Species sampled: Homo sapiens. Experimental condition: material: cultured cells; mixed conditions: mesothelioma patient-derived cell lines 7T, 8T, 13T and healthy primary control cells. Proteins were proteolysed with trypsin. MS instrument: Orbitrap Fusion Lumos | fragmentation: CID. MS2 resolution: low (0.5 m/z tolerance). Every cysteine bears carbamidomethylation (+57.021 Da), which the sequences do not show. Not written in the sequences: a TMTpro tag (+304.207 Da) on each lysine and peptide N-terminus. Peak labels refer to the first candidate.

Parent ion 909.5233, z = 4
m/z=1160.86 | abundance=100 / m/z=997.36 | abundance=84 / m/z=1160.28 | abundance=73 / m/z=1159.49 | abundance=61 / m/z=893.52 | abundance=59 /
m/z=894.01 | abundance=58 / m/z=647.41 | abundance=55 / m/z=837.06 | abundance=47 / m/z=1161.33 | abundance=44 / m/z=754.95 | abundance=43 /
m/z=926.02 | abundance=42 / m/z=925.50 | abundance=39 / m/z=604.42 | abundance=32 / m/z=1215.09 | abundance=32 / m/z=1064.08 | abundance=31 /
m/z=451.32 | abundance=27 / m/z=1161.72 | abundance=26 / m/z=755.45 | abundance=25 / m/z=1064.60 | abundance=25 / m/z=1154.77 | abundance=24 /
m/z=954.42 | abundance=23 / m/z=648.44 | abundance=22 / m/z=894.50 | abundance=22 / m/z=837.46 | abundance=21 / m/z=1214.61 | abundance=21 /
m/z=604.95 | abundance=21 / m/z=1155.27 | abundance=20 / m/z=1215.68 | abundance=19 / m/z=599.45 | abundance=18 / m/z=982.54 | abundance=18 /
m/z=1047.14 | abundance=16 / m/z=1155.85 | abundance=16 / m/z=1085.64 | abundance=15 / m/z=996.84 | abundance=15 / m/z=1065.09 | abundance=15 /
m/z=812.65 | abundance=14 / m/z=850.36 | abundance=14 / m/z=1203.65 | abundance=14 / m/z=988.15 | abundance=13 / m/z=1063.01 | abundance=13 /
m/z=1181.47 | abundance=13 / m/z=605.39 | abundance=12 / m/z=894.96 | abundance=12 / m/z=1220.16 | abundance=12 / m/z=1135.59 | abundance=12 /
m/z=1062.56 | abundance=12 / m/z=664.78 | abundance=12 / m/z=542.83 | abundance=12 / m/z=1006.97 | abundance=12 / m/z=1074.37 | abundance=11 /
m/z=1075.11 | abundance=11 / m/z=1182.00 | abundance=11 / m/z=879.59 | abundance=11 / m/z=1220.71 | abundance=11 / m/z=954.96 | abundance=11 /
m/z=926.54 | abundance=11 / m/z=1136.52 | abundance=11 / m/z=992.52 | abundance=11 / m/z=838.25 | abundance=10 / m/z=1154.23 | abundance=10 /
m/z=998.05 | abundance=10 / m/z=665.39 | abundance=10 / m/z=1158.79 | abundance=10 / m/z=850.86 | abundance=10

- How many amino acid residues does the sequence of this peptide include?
  It has 20 residues.

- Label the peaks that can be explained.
  451.32 is y1+ +K | 647.41 is y3+ +PV | 604.42 is y5++ +KQ | 754.95 is y7++ +WD | 812.65 is y8++ +D | 926.02 is y10++ +PE | 1154.23 is y14++ | 542.83 is b4++ | 599.45 is b5++ +L | 837.06 is b9++ | 893.52 is b10++ +L | 1006.97 is b12++ +PE | 1064.08 is b13++ +D | 1215.09 is b15++ +WD | 648.44 is y3+ M+1

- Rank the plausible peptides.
  IKPHLMSQELPEDWDKQPVK (99%)

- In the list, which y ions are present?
  y1, y3, y5, y7, y8, y10 and y14.

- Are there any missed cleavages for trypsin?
  Count: 1. Location: after K16.

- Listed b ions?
  b4, b5, b9, b10, b12, b13 and b15.

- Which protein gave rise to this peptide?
  Protein disulfide-isomerase (P4HB, P07237), residues 351 to 370.